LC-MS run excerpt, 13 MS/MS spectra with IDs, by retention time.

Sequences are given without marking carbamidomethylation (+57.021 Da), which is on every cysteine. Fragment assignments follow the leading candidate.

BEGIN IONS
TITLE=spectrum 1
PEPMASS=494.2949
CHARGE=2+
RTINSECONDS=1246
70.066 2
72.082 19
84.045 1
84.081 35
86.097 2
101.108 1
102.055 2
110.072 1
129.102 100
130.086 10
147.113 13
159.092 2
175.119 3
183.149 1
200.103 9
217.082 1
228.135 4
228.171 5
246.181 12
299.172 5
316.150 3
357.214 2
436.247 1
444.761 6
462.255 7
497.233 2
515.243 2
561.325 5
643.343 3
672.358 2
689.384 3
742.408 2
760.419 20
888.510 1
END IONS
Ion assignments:
147.11,y1 +K
246.18,y2 +V
462.26,y4 +SE
561.33,y5 +V
689.38,y6 +Q
760.42,y7 +A
888.51,y8 +K
444.76,y8²⁺
228.17,b2 +VK
742.41,b7
129.10,y1-H2O
130.09,y1-NH3
357.21,y3-H2O
672.36,y6-NH3
436.25,y8-NH3²⁺
299.17,int(AQV)
316.15,int(VSE)
72.08,Imm-V
84.05,Imm-E-H2O
84.08,Imm-K-NH3
101.11,Imm-K
102.06,Imm-E
ID: VKAQVSEVK [0.99]
Formula: C43H78N12O14
Calculated mass: 986.5760 Da
Precursor error: -0.8 ppm
Intensity explained: 89%
Cleavages seen: 7 of 8
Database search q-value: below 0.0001
Measured neutral mass: 986.575 Da

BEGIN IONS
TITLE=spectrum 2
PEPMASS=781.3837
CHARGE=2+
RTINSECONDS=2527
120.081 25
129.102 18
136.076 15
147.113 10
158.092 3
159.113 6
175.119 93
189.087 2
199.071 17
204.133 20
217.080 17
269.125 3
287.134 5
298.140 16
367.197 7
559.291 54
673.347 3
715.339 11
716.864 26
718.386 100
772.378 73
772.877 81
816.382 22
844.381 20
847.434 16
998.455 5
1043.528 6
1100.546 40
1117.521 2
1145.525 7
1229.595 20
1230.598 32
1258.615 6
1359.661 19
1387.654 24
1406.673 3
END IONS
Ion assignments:
175.12,y1 +R
718.39,y6
847.43,y7 +E
559.29,y10²⁺ +GGR
673.35,y12²⁺ +VE
716.86,y13²⁺ +S
217.08,b2 +ES
715.34,b7
844.38,b8 +E
998.46,b10 +PG
1145.53,b11 +F
1258.62,b12 +L
1387.65,b13 +E
158.09,y1-NH3
287.13,y2-NH3
1043.53,y9-NH3
1100.55,y10-NH3
1229.60,y11-NH3
199.07,b2-H2O
298.14,b3-H2O
189.09,a2
816.38,a8
1359.66,a13
772.38,prec-H2O²⁺
772.88,prec-NH3²⁺
120.08,Imm-F
ID: ESVEGGREPGFLER [0.99]
Formula: C66H104N20O24
Calculated mass: 1560.7532 Da
Precursor error: -0.2 ppm
Intensity explained: 86%
Cleavages seen: 9 of 13
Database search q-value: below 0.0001
Measured neutral mass: 1560.753 Da

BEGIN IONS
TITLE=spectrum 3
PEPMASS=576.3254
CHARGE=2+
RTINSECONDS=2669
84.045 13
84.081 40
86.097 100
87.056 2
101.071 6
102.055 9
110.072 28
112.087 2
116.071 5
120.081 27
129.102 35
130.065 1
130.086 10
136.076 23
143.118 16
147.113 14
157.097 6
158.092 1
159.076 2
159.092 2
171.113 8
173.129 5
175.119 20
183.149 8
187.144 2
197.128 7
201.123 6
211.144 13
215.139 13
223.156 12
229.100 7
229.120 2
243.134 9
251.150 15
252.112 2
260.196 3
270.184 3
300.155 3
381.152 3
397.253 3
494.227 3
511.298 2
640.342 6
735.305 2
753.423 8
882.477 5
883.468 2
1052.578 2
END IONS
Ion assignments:
147.11,y1 +K
260.20,y2 +L
397.25,y3 +H
511.30,y4 +N
640.34,y5 +E
753.42,y6 +I
882.48,y7 +E
1052.58,y9 +GL
157.10,b2 +VG
270.18,b3 +L
130.09,y1-NH3
129.10,a2
143.12,int(GL-CO)
171.11,int(GL)
215.14,int(LE-CO)
223.16,int(HL-CO)
243.13,int(LE)
251.15,int(HL)
300.16,int(GLE)
381.15,int(ENH)
84.05,Imm-E-H2O
84.08,Imm-K-NH3
86.10,Imm-L/I
87.06,Imm-N
102.06,Imm-E
110.07,Imm-H
ID: VGLEIENHLK [0.99]
Formula: C51H86N14O16
Calculated mass: 1150.6346 Da
Precursor error: +1.4 ppm
Intensity explained: 71%
Cleavages seen: 9 of 9
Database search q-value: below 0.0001
Measured neutral mass: 1150.636 Da

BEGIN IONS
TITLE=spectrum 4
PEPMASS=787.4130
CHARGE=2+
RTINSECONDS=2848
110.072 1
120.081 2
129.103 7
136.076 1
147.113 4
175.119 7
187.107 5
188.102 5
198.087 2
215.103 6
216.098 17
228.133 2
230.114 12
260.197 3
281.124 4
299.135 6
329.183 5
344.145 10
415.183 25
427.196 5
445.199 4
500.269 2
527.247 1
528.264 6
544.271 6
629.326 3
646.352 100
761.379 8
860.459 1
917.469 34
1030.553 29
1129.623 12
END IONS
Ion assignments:
175.12,y1 +R
646.35,y6
761.38,y7 +D
917.47,y9 +GV
1030.55,y10 +I
1129.62,y11 +V
216.10,b2 +NT
544.27,b5 +TQV
629.33,y6-NH3
198.09,b2-H2O
299.14,b3-H2O
427.20,b4-H2O
527.25,b5-NH3
188.10,a2
187.11,int(VD-CO)
215.10,int(VD)
228.13,int(QV)
230.11,int(TQ)
329.18,int(TQV)
ID: NTTQVIGVDPSSTVR [0.99]
Formula: C65H112N20O25
Calculated mass: 1572.8107 Da
Precursor error: +0.4 ppm
Intensity explained: 79%
Cleavages seen: 7 of 14
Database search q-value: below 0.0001
Measured neutral mass: 1572.811 Da

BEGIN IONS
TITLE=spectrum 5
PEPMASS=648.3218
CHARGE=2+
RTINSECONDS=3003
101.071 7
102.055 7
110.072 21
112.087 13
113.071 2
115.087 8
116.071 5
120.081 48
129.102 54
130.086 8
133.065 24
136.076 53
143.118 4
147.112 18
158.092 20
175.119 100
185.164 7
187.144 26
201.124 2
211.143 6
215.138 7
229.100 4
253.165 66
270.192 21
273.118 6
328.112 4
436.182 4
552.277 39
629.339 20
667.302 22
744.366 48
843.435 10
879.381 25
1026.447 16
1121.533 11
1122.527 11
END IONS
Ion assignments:
175.12,y1 +R
552.28,y4 +VYD
667.30,y5 +D
879.38,y7 +PD
1026.45,y8 +F
270.19,b2 +IR
629.34,b5 +FPD
744.37,b6 +D
843.44,b7 +V
1121.53,b9 +YD
158.09,y1-NH3
273.12,y2-NH3
436.18,y3-NH3
253.17,b2-NH3
328.11,int(PDD)
112.09,Imm-R-NH3
120.08,Imm-F
136.08,Imm-Y
1122.53,b9 M+1
ID: IRFPDDVYDR [0.99]
Formula: C58H86N16O18
Calculated mass: 1294.6306 Da
Precursor error: -1.2 ppm
Intensity explained: 72%
Cleavages seen: 6 of 9
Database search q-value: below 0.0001
Measured neutral mass: 1294.629 Da

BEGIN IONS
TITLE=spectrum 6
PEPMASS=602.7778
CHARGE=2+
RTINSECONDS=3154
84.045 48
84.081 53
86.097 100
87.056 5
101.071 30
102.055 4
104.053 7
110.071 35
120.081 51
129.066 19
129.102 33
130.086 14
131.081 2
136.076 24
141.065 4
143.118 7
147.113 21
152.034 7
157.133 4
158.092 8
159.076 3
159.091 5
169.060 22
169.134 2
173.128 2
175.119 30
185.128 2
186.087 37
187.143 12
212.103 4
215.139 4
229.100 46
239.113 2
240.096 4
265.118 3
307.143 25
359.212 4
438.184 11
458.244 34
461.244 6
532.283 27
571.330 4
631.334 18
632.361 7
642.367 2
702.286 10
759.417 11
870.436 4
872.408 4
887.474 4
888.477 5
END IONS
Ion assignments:
147.11,y1 +K
307.14,y2 +C
438.18,y3 +M
702.29,y5 +TY
872.41,y7 +GI
186.09,b2 +GQ
129.10,y1-H2O
130.09,y1-NH3
169.06,b2-NH3
158.09,a2
187.14,int(IT-CO)
215.14,int(IT)
265.12,int(TY)
84.05,Imm-Q-NH3
84.08,Imm-K-NH3
86.10,Imm-L/I
101.07,Imm-Q
104.05,Imm-M
120.08,Imm-F
136.08,Imm-Y
ID: GQFGITYMCK [0.99]
Formula: C53H81N13O15S2
Calculated mass: 1203.5417 Da
Precursor error: -0.5 ppm
Intensity explained: 62%
Cleavages seen: 6 of 9
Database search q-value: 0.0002
Measured neutral mass: 1203.541 Da

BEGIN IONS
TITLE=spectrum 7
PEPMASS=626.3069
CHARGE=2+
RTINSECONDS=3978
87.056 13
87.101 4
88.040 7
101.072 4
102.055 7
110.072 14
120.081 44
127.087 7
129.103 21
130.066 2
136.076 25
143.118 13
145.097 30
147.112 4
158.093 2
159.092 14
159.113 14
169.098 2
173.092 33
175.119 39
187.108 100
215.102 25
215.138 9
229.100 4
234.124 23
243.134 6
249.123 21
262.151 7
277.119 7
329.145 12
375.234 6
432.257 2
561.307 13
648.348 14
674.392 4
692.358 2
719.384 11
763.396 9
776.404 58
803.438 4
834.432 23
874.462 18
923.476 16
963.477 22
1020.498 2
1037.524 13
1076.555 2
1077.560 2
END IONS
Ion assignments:
175.12,y1 +R
262.15,y2 +S
375.23,y3 +I
648.35,y5 +SW
719.38,y6 +A
776.40,y7 +G
923.48,y8 +F
1037.52,y9 +N
215.10,b2 +DV
329.15,b3 +N
158.09,y1-NH3
1020.50,y9-NH3
88.04,a1
187.11,a2
87.06,Imm-N
120.08,Imm-F
159.09,Imm-W
ID: DVNFGASWISR [0.99]
Formula: C56H82N16O17
Calculated mass: 1250.6044 Da
Precursor error: -4.1 ppm
Intensity explained: 52%
Cleavages seen: 8 of 10
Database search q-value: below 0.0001
Measured neutral mass: 1250.599 Da
Probably co-isolated: TAIEAACMLLR/2 at m/z 624.83, with b2 173.09, y5 692.36, y6 763.40, y7 834.43, y8 963.48, y9 1076.56

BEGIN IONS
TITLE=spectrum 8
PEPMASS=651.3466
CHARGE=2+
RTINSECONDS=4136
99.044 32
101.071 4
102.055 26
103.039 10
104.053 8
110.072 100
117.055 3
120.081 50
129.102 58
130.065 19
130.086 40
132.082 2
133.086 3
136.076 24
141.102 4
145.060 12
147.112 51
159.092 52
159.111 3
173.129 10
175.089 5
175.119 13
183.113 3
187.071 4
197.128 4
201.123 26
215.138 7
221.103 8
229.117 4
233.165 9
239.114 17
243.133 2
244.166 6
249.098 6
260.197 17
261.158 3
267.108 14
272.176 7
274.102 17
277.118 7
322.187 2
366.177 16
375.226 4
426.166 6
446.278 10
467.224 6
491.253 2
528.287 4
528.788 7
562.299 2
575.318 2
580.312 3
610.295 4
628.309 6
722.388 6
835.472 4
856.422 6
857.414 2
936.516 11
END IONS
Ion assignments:
147.11,y1 +K
260.20,y2 +L
446.28,y3 +W
575.32,y4 +E
722.39,y5 +F
835.47,y6 +L
936.52,y7 +T
229.12,b2 +VE
366.18,b3 +H
467.22,b4 +T
580.31,b5 +L
856.42,b7 +FE
129.10,y1-H2O
130.09,y1-NH3
528.29,y8-H2O²⁺
528.79,y8-NH3²⁺
562.30,b5-H2O
201.12,a2
197.13,int(TL-H2O)
215.14,int(TL)
221.10,int(HT-H2O)
233.17,int(LF-CO)
239.11,int(HT)
249.10,int(EH-H2O)
261.16,int(LF)
267.11,int(EH)
277.12,int(FE)
491.25,int(TLFE)
102.06,Imm-E
110.07,Imm-H
120.08,Imm-F
159.09,Imm-W
ID: VEHTLFEWLK [0.99]
Formula: C63H92N14O16
Calculated mass: 1300.6816 Da
Precursor error: -2.2 ppm
Intensity explained: 73%
Cleavages seen: 8 of 9
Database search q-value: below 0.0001
Measured neutral mass: 1300.679 Da

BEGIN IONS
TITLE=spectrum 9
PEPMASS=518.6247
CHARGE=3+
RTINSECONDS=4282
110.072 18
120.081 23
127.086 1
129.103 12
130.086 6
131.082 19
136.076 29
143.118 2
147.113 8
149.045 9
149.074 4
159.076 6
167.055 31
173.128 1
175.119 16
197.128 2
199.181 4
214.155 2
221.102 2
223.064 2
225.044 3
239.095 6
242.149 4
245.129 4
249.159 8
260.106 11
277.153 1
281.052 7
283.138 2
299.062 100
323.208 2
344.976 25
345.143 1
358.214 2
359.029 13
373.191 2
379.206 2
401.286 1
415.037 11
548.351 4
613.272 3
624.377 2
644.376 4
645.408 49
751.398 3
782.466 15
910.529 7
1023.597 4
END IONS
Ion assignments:
175.12,y1 +R
401.29,y3 +IL
548.35,y4 +F
645.41,y5 +P
323.21,y5²⁺
782.47,y6 +H
910.53,y7 +Q
159.08,b2 +SA
131.08,a2
358.21,int(PFI)
373.19,int(MQL)
379.21,int(LQH)
110.07,Imm-H
120.08,Imm-F
ID: SAMQLLQHPFILR [0.99]
Formula: C71H116N20O17S
Calculated mass: 1552.8548 Da
Precursor error: -1.6 ppm
Intensity explained: 34%
Cleavages seen: 7 of 12
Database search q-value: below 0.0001
Measured neutral mass: 1552.852 Da

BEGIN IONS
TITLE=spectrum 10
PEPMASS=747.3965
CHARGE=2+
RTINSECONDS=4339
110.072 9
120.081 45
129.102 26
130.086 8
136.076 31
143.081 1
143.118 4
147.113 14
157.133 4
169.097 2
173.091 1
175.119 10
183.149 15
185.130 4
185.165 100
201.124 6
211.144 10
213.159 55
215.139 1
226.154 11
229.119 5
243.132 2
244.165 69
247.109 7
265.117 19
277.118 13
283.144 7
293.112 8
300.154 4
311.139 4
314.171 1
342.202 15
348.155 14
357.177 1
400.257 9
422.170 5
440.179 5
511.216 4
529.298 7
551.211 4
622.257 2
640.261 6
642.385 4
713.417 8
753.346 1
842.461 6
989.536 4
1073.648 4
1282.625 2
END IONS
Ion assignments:
147.11,y1 +K
244.17,y2 +P
400.26,y4 +GV
529.30,y5 +E
642.39,y6 +I
713.42,y7 +A
842.46,y8 +E
989.54,y9 +F
213.16,b2 +LV
342.20,b3 +E
129.10,y1-H2O
130.09,y1-NH3
226.15,y2-H2O
185.17,a2
157.13,int(AI-CO)
185.13,int(AI)
201.12,int(VE-CO)
215.14,int(IE-CO)
229.12,int(VE)
243.13,int(IE)
265.12,int(EY-CO)
277.12,int(FE)
283.14,int(YF-CO)
293.11,int(EY)
300.15,int(IEG)
311.14,int(YF)
314.17,int(EAI)
348.16,int(FEA)
422.17,int(EYF-H2O)
440.18,int(EYF)
511.22,int(YFEA)
120.08,Imm-F
136.08,Imm-Y
ID: LVEYFEAIEGVPK [0.99]
Formula: C71H108N14O21
Calculated mass: 1492.7813 Da
Precursor error: -1.9 ppm
Intensity explained: 87%
Cleavages seen: 10 of 12
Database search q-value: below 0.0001
Measured neutral mass: 1492.778 Da

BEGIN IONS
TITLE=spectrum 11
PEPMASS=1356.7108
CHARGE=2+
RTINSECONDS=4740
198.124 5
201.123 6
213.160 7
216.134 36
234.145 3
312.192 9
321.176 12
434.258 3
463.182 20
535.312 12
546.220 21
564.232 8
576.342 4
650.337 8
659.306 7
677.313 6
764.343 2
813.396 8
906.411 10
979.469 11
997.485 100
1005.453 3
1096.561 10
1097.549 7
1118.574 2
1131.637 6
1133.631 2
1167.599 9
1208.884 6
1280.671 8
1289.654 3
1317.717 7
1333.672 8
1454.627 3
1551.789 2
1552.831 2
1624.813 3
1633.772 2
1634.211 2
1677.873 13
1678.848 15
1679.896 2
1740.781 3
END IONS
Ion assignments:
234.15,y2 +SK
321.18,y3 +S
434.26,y4 +I
535.31,y5 +T
650.34,y6 +D
813.40,y7 +Y
997.49,y9 +PS
1096.56,y10 +V
1167.60,y11 +A
1280.67,y12 +L
1551.79,y15 +GDV
213.16,b2 +VI
1333.67,b13
216.13,y2-H2O
979.47,y9-H2O
201.12,int(IS)
312.19,int(PLT)
463.18,int(PSYD)
564.23,int(PSYDT)
677.31,int(PSYDTI)
ID: VISKPLTMGSFGDVLAVPSYDTISSK [0.99]
Formula: C122H198N28O39S
Calculated mass: 2711.4092 Da
Precursor error: -0.8 ppm
Intensity explained: 69%
Cleavages seen: 13 of 25
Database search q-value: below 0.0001
Measured neutral mass: 2711.407 Da

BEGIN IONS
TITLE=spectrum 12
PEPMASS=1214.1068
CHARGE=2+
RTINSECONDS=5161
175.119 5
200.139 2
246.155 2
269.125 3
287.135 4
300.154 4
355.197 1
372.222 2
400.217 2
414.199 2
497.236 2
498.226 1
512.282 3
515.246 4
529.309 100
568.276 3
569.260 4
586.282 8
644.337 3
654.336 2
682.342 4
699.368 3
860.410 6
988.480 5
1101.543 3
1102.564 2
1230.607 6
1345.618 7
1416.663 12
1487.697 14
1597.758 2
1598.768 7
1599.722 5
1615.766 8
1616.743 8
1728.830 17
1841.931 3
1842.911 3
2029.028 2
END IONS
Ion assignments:
175.12,y1 +R
246.16,y2 +A
529.31,y5 +PSV
644.34,y6 +D
860.41,y8 +SE
988.48,y9 +Q
1101.54,y10 +I
1230.61,y11 +E
1345.62,y12 +D
1416.66,y13 +A
1487.70,y14 +A
1615.77,y15 +Q
1728.83,y16 +L
1841.93,y17 +I
287.14,b3 +ATN
400.22,b4 +I
515.25,b5 +D
586.28,b6 +A
699.37,b7 +I
512.28,y5-NH3
1597.76,y15-H2O
269.13,b3-H2O
497.24,b5-H2O
498.23,b5-NH3
568.28,b6-H2O
569.26,b6-NH3
682.34,b7-NH3
372.22,a4
300.15,int(IDA)
355.20,int(PSVA)
414.20,int(NIDA)
ID: ATNIDAILQAADEIQSEDPSVAR [0.99]
Formula: C101H167N29O40
Calculated mass: 2426.1925 Da
Precursor error: +2.7 ppm
Intensity explained: 89%
Cleavages seen: 17 of 22
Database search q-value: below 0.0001
Measured neutral mass: 2426.199 Da

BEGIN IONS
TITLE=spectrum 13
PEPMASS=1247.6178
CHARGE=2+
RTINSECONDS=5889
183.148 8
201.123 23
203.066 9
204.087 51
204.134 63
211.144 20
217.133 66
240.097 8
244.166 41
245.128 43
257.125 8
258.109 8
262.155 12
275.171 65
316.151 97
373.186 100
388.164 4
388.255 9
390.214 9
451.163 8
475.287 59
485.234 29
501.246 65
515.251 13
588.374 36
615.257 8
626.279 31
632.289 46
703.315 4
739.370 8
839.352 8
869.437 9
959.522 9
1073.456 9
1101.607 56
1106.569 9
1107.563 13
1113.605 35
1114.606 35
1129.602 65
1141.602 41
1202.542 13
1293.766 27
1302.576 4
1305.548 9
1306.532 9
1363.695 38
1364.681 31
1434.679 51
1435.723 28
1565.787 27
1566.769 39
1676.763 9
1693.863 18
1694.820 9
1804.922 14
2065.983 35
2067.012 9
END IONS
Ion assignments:
204.13,y2 +GK
275.17,y3 +A
388.26,y4 +L
475.29,y5 +S
588.37,y6 +L
959.52,y9 +NQE
1106.57,y10 +F
1363.70,y12 +EQ
1565.79,y14 +MA
2065.98,y18
203.07,b2 +SD
316.15,b3 +I
373.19,int(PFQ)
388.16,int(QQM)
485.23,int(NQEL)
501.25,int(PFQQ)
632.29,int(PFQQM)
ID: SDILPFQQMAEQFNQELSLAGK [0.99]
Formula: C110H172N28O36S
Calculated mass: 2493.2210 Da
Precursor error: +0.0 ppm
Intensity explained: 43%
Cleavages seen: 12 of 21
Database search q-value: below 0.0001
Measured neutral mass: 2493.221 Da

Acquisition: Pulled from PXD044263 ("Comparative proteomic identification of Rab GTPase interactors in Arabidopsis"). Species of origin: Arabidopsis thaliana. Protease used: trypsin. Mass spectrometer: Q Exactive.